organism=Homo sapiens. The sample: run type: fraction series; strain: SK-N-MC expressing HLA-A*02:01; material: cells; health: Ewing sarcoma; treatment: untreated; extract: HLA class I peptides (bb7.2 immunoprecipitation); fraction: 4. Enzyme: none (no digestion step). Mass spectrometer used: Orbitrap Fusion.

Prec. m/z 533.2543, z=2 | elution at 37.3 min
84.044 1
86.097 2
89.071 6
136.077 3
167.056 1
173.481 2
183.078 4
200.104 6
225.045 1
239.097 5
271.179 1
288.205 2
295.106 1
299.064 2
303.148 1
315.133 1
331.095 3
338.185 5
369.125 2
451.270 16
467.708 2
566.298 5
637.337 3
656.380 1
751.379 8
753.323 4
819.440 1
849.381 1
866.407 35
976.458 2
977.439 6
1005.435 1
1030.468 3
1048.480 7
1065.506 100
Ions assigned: {"Q-NH3 immonium": 84.044, "L/I immonium": 86.097, "Y immonium": 136.077, "b2-NH3+": 183.078, "b2+": 200.104, "y2-NH3+": 271.179, "y2+": 288.205, "b3+": 315.133, "y3+": 451.270, "b8++": 467.708, "y4+": 566.298, "y5+": 637.337, "y6+": 751.379, "y7-NH3+": 849.381, "y7+": 866.407, "y8-H2O+": 976.458, "y8-NH3+": 977.439, "precursor+": 1065.506}
Possible sequences:
1. AQDNADYRL | 0.99
Modifications: none; Precursor error: +5.0 ppm; Intensity explained: 82%; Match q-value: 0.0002; From protein: FIGNL1-interacting regulator of recombination and mitosis (FIRRM, Q9NSG2); Position in protein: 233-241; Species: Homo sapiens; Measured neutral mass: 1064.494 Da; Stretches of unproven order: A1-Q2